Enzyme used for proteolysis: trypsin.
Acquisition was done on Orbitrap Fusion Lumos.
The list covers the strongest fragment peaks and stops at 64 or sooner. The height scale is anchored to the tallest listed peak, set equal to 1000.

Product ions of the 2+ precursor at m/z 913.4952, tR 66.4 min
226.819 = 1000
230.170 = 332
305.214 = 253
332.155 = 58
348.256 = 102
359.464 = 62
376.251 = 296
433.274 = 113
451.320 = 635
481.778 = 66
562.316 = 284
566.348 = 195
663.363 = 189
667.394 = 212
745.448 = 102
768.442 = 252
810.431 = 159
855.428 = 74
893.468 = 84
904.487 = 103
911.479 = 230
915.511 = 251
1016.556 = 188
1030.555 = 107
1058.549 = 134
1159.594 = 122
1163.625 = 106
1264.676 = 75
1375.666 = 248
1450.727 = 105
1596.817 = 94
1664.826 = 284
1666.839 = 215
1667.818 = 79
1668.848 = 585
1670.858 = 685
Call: (tmtpro)-AGQ(deam)TFTFTTDK(tmtpro)
Confidence: almost certain, 99%
Mods: a TMTpro tag on the N-terminus, deamidation on Q3 and a TMTpro tag on K11 | Elemental formula: C70[13C]14H130N14[15N]4O26
Fragment ions:
- 305.214: intact tag
- 348.256: a1
- 376.251: b1
- 433.274: b2
- 451.320: y1
- 562.316: b3
- 566.348: y2
- 663.363: b4
- 667.394: y3
- 768.442: y4
- 810.431: b5
- 893.468: b6-H2O
- 904.487: parent-H2O++
- 911.479: b6
- 915.511: y5
- 1016.556: y6
- 1030.555: a7
- 1058.549: b7
- 1159.594: b8
- 1163.625: y7
- 1264.676: y8
- 1375.666: b10
- 1450.727: y10